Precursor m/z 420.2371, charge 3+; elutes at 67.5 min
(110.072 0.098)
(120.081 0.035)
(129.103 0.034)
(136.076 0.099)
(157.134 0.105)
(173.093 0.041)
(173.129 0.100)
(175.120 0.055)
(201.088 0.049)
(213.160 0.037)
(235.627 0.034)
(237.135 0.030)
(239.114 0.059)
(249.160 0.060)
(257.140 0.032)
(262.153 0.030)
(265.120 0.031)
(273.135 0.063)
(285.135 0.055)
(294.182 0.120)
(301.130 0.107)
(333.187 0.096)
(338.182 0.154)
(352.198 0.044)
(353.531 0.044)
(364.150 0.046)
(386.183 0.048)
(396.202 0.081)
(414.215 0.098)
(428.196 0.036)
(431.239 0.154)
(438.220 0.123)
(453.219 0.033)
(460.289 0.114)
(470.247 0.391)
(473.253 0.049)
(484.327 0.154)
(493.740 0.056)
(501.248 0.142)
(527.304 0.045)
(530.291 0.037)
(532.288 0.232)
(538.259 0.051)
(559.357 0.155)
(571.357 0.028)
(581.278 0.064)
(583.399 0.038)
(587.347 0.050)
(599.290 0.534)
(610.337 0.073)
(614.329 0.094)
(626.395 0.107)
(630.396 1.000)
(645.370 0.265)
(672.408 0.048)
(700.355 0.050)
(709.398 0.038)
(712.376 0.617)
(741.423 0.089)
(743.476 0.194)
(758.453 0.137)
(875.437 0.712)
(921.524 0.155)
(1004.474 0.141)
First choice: TVHYILTHFK, near certain, 99%
Modified residues: none
Molecular formula: C61H91N15O14
From protein: Prostaglandin G/H synthase 2 (PTGS2, P35354)
Position in protein: 73-82
Protein's organism: Homo sapiens
Peptide ends: one end was not made by the enzyme
Fragment ions: {"110.072": "imm H", "120.081": "imm F", "129.103": "y1-18", "136.076": "imm Y", "173.129": "a2", "294.182": "y2", "338.182": "b3", "352.198": "LTH internal", "353.531": "y8^3", "386.183": "THF internal", "414.215": "y3-17", "431.239": "y3", "473.253": "a4", "501.248": "b4", "532.288": "y4", "614.329": "b5", "645.370": "y5", "709.398": "b6-18", "741.423": "y6-17", "758.453": "y6", "921.524": "y7"}

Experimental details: The study covers Homo sapiens and Toxoplasma gondii RH. Recorded for this sample: strain: RH AP2XII-1 mAID / AP2XI-2 mAID; material: infected human foreskin fibroblast cells; genotype: AP2XII-1 and AP2XI-2 conditional double knockdown (auxin-inducible degron); treatment: indole-3-acetic acid (AP2 depletion); time: 48 h; medium: DMEM with 10% fetal bovine serum. Protease used: trypsin. Data acquired on Q Exactive HF.